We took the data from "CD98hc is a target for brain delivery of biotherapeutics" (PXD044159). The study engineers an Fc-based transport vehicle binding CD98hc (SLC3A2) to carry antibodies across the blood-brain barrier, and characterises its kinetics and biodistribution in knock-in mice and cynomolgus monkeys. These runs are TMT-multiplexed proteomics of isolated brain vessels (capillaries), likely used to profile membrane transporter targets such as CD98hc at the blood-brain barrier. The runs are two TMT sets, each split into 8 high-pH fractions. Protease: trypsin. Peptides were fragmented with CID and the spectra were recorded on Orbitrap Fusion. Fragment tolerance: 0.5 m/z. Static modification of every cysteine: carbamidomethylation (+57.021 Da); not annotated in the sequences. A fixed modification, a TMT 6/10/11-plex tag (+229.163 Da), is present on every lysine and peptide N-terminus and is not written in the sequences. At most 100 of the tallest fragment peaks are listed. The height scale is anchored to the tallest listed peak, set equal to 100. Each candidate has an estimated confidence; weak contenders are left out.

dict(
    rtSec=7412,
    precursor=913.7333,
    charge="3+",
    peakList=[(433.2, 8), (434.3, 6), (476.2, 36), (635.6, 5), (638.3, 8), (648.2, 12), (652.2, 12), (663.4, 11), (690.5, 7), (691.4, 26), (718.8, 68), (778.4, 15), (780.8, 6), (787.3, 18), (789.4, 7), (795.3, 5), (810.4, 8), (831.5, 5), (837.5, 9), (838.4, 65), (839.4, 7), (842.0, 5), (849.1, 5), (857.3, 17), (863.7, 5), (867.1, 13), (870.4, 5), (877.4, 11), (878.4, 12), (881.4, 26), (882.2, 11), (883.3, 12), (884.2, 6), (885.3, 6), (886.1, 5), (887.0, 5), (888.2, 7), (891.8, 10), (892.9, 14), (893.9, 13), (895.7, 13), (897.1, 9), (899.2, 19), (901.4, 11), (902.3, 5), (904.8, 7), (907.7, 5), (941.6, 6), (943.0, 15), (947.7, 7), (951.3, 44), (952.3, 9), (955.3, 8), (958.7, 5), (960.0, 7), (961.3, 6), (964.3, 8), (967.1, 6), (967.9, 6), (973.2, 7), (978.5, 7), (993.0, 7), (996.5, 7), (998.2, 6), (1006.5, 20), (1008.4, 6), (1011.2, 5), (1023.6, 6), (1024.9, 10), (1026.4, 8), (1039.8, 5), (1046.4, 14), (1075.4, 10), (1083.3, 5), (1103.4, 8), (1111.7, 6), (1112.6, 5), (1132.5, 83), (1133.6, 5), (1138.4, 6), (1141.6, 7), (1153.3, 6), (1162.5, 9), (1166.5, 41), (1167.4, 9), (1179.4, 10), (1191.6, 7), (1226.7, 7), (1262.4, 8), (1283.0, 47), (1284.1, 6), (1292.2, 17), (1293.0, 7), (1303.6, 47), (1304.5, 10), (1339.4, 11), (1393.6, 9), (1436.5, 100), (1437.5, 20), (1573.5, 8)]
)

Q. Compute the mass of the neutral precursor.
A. The m/z less the proton mass (1.00728), all multiplied by 3, is 2738.178 Da.

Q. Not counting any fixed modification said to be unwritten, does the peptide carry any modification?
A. Yes, oxidation on H13.

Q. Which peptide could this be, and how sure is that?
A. GFSGIFPACHPCH(+15.99)ACFGDWDR
Estimated confidence: very likely

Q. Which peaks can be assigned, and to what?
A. y11 = 1436.5, b18²⁺ = 1132.5, y11²⁺ = 718.8, b6 = 838.4, b10 = 1303.6, b20²⁺ = 1283.0, y15²⁺ = 951.3, b9 = 1166.5, y3 = 476.2, b5 = 691.4, b8 = 1006.5, y11 isotope = 1437.5, y12²⁺ = 787.3, b13²⁺ = 857.3, b14²⁺ = 892.9, b16²⁺ = 1046.4, y13²⁺ = 867.1, y5 = 648.2, b10²⁺ = 652.2, y10 = 1339.4, a5 = 663.4, y9 = 1179.4, y16²⁺ = 1024.9, b17²⁺ = 1075.4, b10 isotope = 1304.5, y9-NH3 = 1162.5, b9 isotope = 1167.4, y8 = 1026.4, y7 = 955.3, y12 = 1573.5, a6 = 810.4, a8 = 978.5, b6 isotope = 839.4, y19²⁺ = 1153.3, y8-H2O = 1008.4, b12²⁺ = 780.8, y6 = 795.3

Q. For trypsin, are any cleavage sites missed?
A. No missed cleavages.

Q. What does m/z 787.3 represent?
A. The ion y12²⁺ accounts for m/z 787.3: the last 12 residues (HPCHACFGDWDR), charge 2+.

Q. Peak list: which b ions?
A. b5, b6, b8, b9, b10, b12, b13, b14, b16, b17, b18 and b20.